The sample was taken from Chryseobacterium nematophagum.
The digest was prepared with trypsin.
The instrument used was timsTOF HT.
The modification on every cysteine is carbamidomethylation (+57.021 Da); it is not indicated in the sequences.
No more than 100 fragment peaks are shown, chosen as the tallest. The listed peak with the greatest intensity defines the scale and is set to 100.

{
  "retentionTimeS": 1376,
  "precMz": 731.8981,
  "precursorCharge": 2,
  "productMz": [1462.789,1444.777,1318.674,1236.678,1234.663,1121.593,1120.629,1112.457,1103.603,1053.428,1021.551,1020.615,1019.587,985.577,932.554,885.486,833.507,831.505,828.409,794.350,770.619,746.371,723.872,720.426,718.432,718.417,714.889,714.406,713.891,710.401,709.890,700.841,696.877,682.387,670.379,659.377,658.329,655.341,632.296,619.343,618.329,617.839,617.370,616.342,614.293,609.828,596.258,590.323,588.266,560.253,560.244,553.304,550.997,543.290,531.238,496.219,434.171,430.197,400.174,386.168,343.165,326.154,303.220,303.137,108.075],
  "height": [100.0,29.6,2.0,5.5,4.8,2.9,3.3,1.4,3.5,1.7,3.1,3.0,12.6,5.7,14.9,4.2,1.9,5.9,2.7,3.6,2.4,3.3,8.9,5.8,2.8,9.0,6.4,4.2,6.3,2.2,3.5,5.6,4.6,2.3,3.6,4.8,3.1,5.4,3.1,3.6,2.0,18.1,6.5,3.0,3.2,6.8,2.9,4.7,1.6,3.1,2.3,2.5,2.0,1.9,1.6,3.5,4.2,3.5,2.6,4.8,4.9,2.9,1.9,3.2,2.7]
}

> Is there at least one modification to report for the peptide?
Modifications to report: none.

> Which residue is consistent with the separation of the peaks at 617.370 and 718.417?
They sit 101.047 apart, and that matches threonine (T) (residue mass 101.048).

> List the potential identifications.
EVNTSTITTNVRK
Certainty: secure
Close rivals: none close

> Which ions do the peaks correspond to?
1462.789 = precursor+, 617.839 = y11++, 932.554 = y8+, 1019.587 = y9+, 718.417 = y6+, 617.370 = y5+, 831.505 = y7+, 343.165 = b3+, 1234.663 = y11+, 1103.603 = y10-NH3+, 1120.629 = y10+, 632.296 = b6+, 828.409 = b8-H2O+, 531.238 = b5+

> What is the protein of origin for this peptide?
RHS repeat protein (D1632_08815, A0A3M7LCD3), residues 326 to 338.

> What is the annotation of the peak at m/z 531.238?
m/z 531.238: b5+, the first 5 residues (EVNTS), charge 1+.

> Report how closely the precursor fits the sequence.
Taking 731.8966 as the calculated m/z, the error equals +2.0 ppm.

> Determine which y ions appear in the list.
y5, y6, y7, y8, y9, y10 and y11.